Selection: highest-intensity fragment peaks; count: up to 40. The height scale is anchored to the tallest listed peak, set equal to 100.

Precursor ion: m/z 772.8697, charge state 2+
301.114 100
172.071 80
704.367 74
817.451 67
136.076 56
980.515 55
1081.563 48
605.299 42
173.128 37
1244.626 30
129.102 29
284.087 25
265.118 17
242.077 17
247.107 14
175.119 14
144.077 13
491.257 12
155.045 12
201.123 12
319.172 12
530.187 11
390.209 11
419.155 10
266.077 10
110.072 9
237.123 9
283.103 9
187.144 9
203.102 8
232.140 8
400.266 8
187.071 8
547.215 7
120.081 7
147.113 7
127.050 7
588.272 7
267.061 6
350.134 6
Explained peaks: 175.119 = y1, 232.140 = y2, 319.172 = y3, 390.209 = y4, 491.257 = y5, 605.299 = y6, 704.367 = y7, 817.451 = y8, 980.515 = y9, 1081.563 = y10, 1244.626 = y11, 172.071 = b2, 301.114 = b3, 588.272 = y6-NH3, 155.045 = b2-NH3, 283.103 = b3-H2O, 284.087 = b3-NH3, 547.215 = b5-H2O, 144.077 = a2, 187.071 = int. GE, 237.123 = int. YT-CO, 247.107 = int. YT-H2O, 265.118 = int. YT, 350.134 = int. GEY, 136.076 = imm. Y
Rank 1: NGEYTYIVNTASGR
Confidence in the match: near certain
Molecular formula: C66H101N19O24 | Precursor error: -1.2 ppm | Cleavages seen: 12 of 13 | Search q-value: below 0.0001 | Protein match: Carbamoyl phosphate synthase large chain (carB, B6END0) | Organism: Aliivibrio salmonicida | Order not shown by the fragments: N1-G2

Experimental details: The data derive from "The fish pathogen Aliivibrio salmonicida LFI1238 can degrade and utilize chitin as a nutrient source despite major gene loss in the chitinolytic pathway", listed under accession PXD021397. This sample is of Aliivibrio salmonicida LFI1238 origin. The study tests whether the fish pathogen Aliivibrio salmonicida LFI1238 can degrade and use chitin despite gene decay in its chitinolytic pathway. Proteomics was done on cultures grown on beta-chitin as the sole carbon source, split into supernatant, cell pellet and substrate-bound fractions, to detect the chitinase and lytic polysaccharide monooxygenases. The sample: strain: LFI1238; medium: minimal medium with 1% beta-chitin as sole carbon source; time: mid-exponential phase. Protein cleavage by trypsin. For these measurements the instrument was Q Exactive and fragmentation was done by HCD.